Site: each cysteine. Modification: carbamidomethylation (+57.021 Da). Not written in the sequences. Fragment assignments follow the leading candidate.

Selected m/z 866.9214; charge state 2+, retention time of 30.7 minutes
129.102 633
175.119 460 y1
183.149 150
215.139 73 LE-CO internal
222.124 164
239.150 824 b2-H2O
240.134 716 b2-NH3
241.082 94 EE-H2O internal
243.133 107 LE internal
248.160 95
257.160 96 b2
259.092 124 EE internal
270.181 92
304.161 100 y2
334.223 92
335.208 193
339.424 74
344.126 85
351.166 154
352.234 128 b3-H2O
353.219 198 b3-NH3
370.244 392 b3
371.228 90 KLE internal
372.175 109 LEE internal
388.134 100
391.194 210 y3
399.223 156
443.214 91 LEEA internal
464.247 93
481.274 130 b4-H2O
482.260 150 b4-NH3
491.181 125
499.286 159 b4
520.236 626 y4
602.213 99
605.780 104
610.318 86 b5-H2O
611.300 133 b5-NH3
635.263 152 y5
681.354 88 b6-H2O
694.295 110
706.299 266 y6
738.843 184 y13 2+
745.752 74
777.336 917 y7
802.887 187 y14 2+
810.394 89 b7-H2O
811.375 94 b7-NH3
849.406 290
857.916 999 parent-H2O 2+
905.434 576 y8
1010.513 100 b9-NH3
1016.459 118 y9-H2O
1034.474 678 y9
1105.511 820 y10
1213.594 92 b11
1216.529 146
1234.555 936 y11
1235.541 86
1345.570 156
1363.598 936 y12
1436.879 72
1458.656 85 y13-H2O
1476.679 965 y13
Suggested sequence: QKLEEAEKAADESER
Match confidence: 0.99
Chemical formula: C70H117N21O30
Backbone bonds with an ion: 14 of 14
Precursor neutral mass: 1731.828 Da
Residues the ladder does not order: none

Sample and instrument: The sample under study is from Homo sapiens. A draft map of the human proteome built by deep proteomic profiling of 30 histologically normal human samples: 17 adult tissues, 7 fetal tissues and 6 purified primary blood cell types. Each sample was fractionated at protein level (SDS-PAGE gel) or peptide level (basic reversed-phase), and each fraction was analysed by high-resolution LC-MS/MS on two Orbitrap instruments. Sample conditions: clinical group: histologically normal; time: adult; material: gallbladder; extract: basic reversed-phase peptide fractionation; method: basic reversed-phase fractionation, LTQ Orbitrap Elite; fraction: 08. Fragmentation by HCD.